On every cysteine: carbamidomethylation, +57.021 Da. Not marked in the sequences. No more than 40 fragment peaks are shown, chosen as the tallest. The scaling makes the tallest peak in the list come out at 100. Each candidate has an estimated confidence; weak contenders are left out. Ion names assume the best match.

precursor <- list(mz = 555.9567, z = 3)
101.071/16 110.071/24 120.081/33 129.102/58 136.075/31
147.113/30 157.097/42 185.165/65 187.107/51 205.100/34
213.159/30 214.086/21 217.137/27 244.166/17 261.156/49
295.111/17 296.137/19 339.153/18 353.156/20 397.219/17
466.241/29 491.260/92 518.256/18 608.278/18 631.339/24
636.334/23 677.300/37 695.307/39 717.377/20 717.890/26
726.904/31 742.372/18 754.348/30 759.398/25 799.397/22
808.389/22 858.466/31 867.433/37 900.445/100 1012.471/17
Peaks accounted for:
147.113 → y1 +K
518.256 → y4 +ENQ
631.339 → y5 +I
759.398 → y6 +Q
858.466 → y7 +V
608.278 → b6
695.307 → b7 +S
808.389 → b8 +I
129.102 → y1-H2O
742.372 → y6-NH3
677.300 → b7-H2O
339.153 → b7-H2O++
101.071 → immonium Q
110.071 → immonium H
Call: HLGDGQSIVQIENQK - almost certain, 99%
Share of listed intensity explained: 30% | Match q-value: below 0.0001

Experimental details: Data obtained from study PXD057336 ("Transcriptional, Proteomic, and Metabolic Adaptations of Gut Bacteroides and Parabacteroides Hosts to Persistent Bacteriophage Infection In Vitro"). The protein sample was treated with trypsin for digestion. Spectra were acquired by HCD fragmentation; the instrument was Orbitrap Exploris 480.